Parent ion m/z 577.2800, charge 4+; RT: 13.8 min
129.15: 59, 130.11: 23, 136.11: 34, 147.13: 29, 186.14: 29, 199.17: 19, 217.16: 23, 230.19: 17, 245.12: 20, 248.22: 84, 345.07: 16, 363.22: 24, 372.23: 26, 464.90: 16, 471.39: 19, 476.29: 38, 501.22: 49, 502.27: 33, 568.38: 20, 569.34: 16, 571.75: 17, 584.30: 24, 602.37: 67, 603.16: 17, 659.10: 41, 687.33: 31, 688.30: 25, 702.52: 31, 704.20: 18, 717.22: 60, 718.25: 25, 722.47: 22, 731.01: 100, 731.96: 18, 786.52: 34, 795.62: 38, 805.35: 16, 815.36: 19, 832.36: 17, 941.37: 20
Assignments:
- y(13)²⁺, 731.01
- y(2), 248.22
- y(10)²⁺ or b(6), 602.37
- b(7), 717.22
- y(1)-H2O, 129.15
- b(5), 501.22
- y(11)²⁺, 659.10
- y(14)²⁺, 795.62
- y(4), 476.29
- y(12)²⁺, 702.52
- b(19)³⁺ or y(6)-NH3, 687.33
- b(2), 186.14
- y(1), 147.13
- b(4), 372.23
- b(7) iso1, 718.25
- y(3), 363.22
- b(6)-H2O, 584.30
- y(7)-NH3, 815.36
- y(2)-H2O, 230.19
- y(7), 832.36
Proposed peptides:
#1 KGDAETDEGSLNEKQEVLDTK: high
Mods: none
Formula: C94H156N26O41
Monoisotopic mass: 2305.0921 Da
Precursor error: -0.5 ppm
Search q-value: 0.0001

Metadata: The study covers Drosophila melanogaster and Homo sapiens. The protease here was trypsin. Analysis was carried out on Orbitrap Fusion. MS2 resolution: low (0.5 m/z tolerance).